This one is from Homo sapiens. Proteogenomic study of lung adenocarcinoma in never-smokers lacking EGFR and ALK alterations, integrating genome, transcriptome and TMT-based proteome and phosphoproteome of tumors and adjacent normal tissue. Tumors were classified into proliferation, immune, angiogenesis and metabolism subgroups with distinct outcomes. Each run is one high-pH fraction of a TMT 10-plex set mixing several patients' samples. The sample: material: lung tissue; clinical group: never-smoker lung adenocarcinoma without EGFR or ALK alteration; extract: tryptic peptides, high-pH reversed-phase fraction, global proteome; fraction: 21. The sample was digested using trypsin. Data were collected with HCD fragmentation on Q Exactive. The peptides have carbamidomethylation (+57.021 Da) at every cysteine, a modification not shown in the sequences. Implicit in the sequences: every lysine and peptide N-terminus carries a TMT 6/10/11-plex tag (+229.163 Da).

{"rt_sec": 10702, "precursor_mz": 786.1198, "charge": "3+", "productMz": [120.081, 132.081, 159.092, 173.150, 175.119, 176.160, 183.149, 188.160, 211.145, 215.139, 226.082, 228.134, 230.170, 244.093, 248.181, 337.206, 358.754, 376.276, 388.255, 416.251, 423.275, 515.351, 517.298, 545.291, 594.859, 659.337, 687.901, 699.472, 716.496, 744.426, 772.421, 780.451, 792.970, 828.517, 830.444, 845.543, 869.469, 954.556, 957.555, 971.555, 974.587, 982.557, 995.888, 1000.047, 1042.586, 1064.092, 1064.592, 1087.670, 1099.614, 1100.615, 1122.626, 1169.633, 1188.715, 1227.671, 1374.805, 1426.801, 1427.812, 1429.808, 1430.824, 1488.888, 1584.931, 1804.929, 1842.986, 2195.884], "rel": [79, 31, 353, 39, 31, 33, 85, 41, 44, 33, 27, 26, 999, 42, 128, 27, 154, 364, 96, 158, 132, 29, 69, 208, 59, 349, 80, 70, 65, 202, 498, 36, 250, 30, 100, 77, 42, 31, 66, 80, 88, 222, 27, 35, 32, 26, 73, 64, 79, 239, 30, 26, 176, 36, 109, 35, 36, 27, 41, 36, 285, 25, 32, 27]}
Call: WENLPLWTLEEALRK
Confidence in the match: 0.99
Molecular formula: C105[13C]8H176N24[15N]2O28
Backbone bonds with an ion: 12 of 14
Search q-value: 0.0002
Protein match: Terminal nucleotidyltransferase 4B (TENT4B, Q8NDF8)
Organism: Homo sapiens
Observed mass: 2355.338 Da
Order not shown by the fragments: A12-R14
Peak identities: {"159.092": "Imm-W", "183.149": "int LP-CO", "211.145": "int LP", "215.139": "int TL", "226.082": "int EN-H2O", "228.134": "int NL", "230.170": "intact tag", "244.093": "int EN", "358.754": "y(4) 2+", "376.276": "y(1)", "388.255": "a(1)", "416.251": "b(1)", "423.275": "y(5) 2+", "515.351": "y(2)-NH3", "517.298": "a(2)", "545.291": "b(2)", "594.859": "y(8) 2+", "659.337": "b(3)", "687.901": "y(9) 2+", "699.472": "y(4)-NH3", "716.496": "y(4)", "744.426": "a(4)", "772.421": "b(4)", "780.451": "parent-NH3 3+", "792.970": "y(11) 2+", "828.517": "y(5)-NH3", "845.543": "y(5)", "869.469": "b(5)", "954.556": "a(6)", "957.555": "y(6)-NH3", "974.587": "y(6)", "982.557": "b(6)", "1087.670": "y(7)", "1188.715": "y(8)", "1374.805": "y(9)", "1584.931": "y(11)"}